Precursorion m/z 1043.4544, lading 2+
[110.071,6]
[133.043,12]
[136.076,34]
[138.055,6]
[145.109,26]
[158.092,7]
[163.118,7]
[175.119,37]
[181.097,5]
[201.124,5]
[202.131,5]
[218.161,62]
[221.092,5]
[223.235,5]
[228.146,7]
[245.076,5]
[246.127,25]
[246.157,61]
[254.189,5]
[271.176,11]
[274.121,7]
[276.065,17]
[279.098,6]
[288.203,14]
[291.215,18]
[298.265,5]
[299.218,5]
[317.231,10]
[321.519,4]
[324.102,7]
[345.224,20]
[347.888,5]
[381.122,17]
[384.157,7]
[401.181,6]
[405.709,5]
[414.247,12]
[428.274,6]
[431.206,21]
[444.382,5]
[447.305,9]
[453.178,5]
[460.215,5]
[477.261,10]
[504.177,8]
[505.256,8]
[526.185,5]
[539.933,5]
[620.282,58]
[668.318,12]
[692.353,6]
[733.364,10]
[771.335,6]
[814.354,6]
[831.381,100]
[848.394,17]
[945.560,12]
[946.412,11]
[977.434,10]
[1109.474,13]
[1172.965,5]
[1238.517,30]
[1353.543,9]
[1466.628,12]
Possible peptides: {"[iTRAQ4plex]-TVC[Carbamidomethyl]DIDEYDYGYC[Carbamidomethyl]IR": 0.99}
Modified residues: an iTRAQ 4-plex tag on the N-terminus, carbamidomethylation on C3 and carbamidomethylation on C13
Monoisotopic mass: 2084.8941 Da
Error: +0.1 ppm
Backbone bonds with an ion: 12 of 14
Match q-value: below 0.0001
Protein's organism: Mus musculus
Observed mass: 2084.894 Da
Order not fixed by the main ion series: G11-C13
Annotated peaks: y(1) (175.119); y(2) (288.203); y(5) (668.318); y(6) (831.381); y(7) (946.412); y(8) (1109.474); y(9) (1238.517); y(10) (1353.543); y(11) (1466.628); b(1) (246.157); b(2) (345.224); b(3) (505.256); b(4) (620.282); b(5) (733.364); b(6) (848.394); b(7) (977.434); y(1)-NH3 (158.092); y(2)-NH3 (271.176); y(3)-NH3 (431.206); y(6)-NH3 (814.354); a(1) (218.161); a(2) (317.231); a(3) (477.261); int YG (221.092); int DE (245.076); int C[Carbamidomethyl]I-CO (246.127); int C[Carbamidomethyl]I (274.121); int C[Carbamidomethyl]D (276.065); int YD (279.098); int YC[Carbamidomethyl] (324.102); int GYC[Carbamidomethyl] (381.122); int YGY (384.157); int C[Carbamidomethyl]DID (504.177); Imm-C(cam) (133.043); Imm-Y (136.076); cleaved tag (145.109)

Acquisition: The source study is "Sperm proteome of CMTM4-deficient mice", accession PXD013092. The material is from Mus musculus. Recorded for this sample: material: sperm; itraq mix: Cmtm4 knockout and wild type. The protease here was trypsin. For these measurements the instrument was Q Exactive.